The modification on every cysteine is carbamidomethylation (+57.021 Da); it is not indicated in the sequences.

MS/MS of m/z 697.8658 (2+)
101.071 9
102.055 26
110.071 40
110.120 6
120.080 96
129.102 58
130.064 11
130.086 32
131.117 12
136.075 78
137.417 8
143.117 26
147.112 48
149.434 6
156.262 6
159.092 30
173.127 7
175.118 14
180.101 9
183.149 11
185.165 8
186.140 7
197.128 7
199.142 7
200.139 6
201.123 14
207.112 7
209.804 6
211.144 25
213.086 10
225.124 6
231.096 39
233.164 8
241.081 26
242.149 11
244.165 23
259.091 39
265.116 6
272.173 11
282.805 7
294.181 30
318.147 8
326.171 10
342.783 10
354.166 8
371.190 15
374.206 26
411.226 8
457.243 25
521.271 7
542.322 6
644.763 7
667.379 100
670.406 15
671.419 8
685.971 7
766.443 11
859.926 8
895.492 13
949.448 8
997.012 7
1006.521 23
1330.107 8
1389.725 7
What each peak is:
y1 147.112
y2 294.181
y3 457.243
y5 667.379
y6 766.443
y7 895.492
b2 259.091
y1-H2O 129.102
y1-NH3 130.086
y8-NH3 1006.521
b2-H2O 241.081
b3-H2O 354.166
a1 102.055
a2 231.096
int(PL-CO) 183.149
int(VP) 197.128
int(PL) 211.144
int(LQ) 242.149
int(EVP) 326.171
int(ELQ) 371.190
int(PLY) 374.206
int(PLYF) 521.271
immonium Q 101.071
immonium F 120.080
immonium Y 136.075
Candidates, best first: {"EELQEVPLYFK": "confident, 99%"}
Chemical formula: C66H99N13O20
Monoisotopic mass: 1393.7129 Da
Mass error: +2.9 ppm
Bonds covered: 7 of 10
Protein: tRNA (guanine(26)-N(2))-dimethyltransferase (MEDL_42057, A0A8S3TFV9)
Protein positions: 441-451
Precursor neutral mass: 1393.717 Da
Residues whose order the peaks leave open: L3-Q4, P7-L8

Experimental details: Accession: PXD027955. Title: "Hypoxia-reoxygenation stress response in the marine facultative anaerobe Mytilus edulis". The sample was obtained from Mytilus edulis. The sample: material: digestive gland mitochondria; extract: phosphoprotein enrichment; treatment: hypoxia-reoxygenation (10 min anoxia, 15 min reoxygenation). Enzyme used for proteolysis: trypsin. Data were collected on Q Exactive.